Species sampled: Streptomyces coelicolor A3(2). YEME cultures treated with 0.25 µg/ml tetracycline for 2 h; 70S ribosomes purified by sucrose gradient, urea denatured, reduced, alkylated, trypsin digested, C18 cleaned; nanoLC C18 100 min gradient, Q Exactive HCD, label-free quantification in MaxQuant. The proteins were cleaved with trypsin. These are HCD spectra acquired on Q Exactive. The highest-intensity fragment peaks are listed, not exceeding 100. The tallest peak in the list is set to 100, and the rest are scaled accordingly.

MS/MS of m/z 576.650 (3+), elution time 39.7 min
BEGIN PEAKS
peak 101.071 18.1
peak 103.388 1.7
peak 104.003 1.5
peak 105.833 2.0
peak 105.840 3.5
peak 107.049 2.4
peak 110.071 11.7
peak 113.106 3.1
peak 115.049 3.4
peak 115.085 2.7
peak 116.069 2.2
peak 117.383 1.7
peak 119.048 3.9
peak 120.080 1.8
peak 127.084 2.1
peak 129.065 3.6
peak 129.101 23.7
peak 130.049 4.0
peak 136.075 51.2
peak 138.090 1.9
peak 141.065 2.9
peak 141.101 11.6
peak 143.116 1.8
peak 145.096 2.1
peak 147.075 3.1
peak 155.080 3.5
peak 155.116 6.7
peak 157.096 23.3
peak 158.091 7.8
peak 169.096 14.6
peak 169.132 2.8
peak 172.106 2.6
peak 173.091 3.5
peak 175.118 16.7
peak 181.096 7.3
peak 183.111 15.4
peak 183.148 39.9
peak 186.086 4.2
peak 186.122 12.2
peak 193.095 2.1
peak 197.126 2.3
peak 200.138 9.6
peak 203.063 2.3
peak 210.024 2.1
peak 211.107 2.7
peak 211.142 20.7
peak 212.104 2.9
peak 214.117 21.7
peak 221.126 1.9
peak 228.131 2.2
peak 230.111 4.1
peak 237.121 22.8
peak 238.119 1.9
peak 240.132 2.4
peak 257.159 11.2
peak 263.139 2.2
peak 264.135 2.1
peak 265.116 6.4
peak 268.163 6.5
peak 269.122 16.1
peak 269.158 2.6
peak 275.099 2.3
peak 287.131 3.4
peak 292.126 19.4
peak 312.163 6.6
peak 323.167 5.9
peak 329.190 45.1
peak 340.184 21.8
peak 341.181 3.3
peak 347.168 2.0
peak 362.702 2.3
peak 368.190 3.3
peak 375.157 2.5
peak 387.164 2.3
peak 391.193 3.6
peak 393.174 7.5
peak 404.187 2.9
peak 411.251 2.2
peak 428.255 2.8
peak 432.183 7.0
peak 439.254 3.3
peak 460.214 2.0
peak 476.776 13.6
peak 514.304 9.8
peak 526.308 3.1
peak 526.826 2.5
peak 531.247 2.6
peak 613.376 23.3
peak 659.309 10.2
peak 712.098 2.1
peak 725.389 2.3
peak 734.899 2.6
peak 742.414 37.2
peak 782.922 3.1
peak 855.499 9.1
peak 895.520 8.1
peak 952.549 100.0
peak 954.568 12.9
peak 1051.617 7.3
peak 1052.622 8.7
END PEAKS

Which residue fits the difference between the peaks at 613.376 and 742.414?
The separation is 129.038, consistent with glutamate (E) at residue mass 129.043.

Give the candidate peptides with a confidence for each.
#1 VGGATYQVPIEVK(cam)PGR (confidence 0.90)

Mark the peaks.
y1+ at 175.118, y3+ at 329.190, y4+ at 514.304, y5+ at 613.376, y6+ at 742.414, y7+ at 855.499, y7++ at 428.255, y8+ at 952.549, y8++ at 476.776, y9+ at 1051.617, y9++ at 526.308, b2+ at 157.096, b3+ at 214.117, y1-NH3+ at 158.091, y3-NH3+ at 312.163, y6-NH3+ at 725.389, y6-H2O++ at 362.702, b5-H2O+ at 368.190, b6-H2O+ at 531.247, b7-H2O+ at 659.309, a2+ at 129.101, a3+ at 186.122, int(GG) at 115.049, int(PG-CO) at 127.084, int(GA) at 129.065, int(AT-CO) at 145.096, int(PG) at 155.080, int(VP-CO) at 169.132, int(AT) at 173.091, int(PI-CO) at 183.148, int(GGA) at 186.086, int(VP) at 197.126, int(QV-CO) at 200.138, int(PI) at 211.142, int(QV) at 228.131, int(GAT) at 230.111, int(TY-CO) at 237.121, int(TY) at 265.116, int(GGAT) at 287.131, int(YQ) at 292.126, int(PIE) at 340.184, int(YQV) at 391.193, int(TYQ) at 393.174, int(VPIE) at 439.254, immonium Q at 101.071, immonium Y at 136.075, y9+ 13C at 1052.622

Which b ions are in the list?
b2 and b3.